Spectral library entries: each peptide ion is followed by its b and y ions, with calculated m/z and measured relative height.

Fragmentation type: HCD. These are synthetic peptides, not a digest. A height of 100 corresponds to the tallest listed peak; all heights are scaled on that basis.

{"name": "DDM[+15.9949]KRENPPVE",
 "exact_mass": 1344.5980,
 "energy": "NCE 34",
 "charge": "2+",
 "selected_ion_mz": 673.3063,
 "moz": [148.060, 231.061, 247.129, 344.182, 378.097, 396.171, 441.234, 453.193, 484.762, 501.719, 550.245, 555.277, 558.279, 599.780, 615.793, 662.293, 791.335, 840.421, 905.378, 968.516, 1002.431],
 "y": [8, 4, 4, 25, 4, 2, 100, 8, 5, 56, 38, 2, 12, 40, 7, 1, 4, 6, 40, 3, 6],
 "ann": ["y1", "b2", "y2", "y3", "b3", "b6(2+)", "y4", "b7(2+)", "y8(2+)", "b8(2+)", "b9(2+)", "y5", "y9(2+)", "b10(2+)", "y10(2+)", "b5", "b6", "y7", "b7", "y8", "b8"]}

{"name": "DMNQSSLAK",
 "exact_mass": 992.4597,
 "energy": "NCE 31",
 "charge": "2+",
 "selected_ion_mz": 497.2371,
 "moz": [147.113, 218.150, 247.075, 331.234, 361.118, 374.203, 418.266, 439.724, 505.298, 633.357, 747.400, 776.324],
 "y": [34, 27, 23, 11, 7, 3, 21, 2, 41, 21, 100, 2],
 "ann": ["y1", "y2", "b2", "y3", "b3", "y7(2+)", "y4", "y8(2+)", "y5", "y6", "y7", "b7"]}

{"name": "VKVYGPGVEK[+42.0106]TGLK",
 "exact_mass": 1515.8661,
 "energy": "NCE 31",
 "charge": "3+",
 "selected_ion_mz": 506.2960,
 "moz": [147.113, 228.171, 260.197, 294.689, 317.218, 327.239, 351.203, 359.211, 408.745, 418.266, 485.782, 490.302, 514.293, 547.324, 588.372, 595.824, 701.398, 709.406, 717.414, 800.466, 816.483, 873.504, 929.509, 970.557, 1027.578, 1190.642],
 "y": [15, 10, 5, 3, 19, 5, 2, 2, 6, 35, 25, 5, 11, 18, 46, 1, 43, 14, 100, 9, 16, 38, 2, 4, 7, 2],
 "ann": ["y1", "b2", "y2", "y5(2+)", "y3", "b3", "b7(2+)", "y6(2+)", "y7(2+)", "y4", "y9(2+)", "b4", "y10(2+)", "b5", "y5", "y11(2+)", "b7", "y13(2+)", "y6", "b8", "y7", "y8", "b9", "y9", "y10", "y11"]}

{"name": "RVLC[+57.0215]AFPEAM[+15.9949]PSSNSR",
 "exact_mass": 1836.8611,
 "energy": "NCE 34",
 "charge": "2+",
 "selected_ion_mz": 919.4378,
 "moz": [175.119, 256.177, 262.151, 369.261, 376.194, 463.226, 529.292, 546.243, 600.329, 647.311, 747.397, 973.492, 1044.530, 1091.479, 1191.565, 1681.767],
 "y": [79, 13, 27, 10, 24, 26, 13, 8, 34, 82, 95, 100, 66, 21, 27, 8],
 "ann": ["y1", "b2", "y2", "b3", "y3", "y4", "b4", "y10(2+)", "b5", "y6", "b6", "b8", "b9", "y10", "b10", "y15"]}

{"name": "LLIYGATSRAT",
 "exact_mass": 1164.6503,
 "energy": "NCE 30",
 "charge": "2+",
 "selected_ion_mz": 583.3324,
 "moz": [120.066, 227.175, 340.259, 347.204, 413.706, 434.236, 470.248, 535.283, 606.321, 663.342, 826.405, 939.489, 1052.573],
 "y": [3, 100, 22, 2, 4, 6, 4, 14, 13, 81, 98, 38, 4],
 "ann": ["y1", "b2", "b3", "y3", "y8(2+)", "y4", "y9(2+)", "y5", "y6", "y7", "y8", "y9", "y10"]}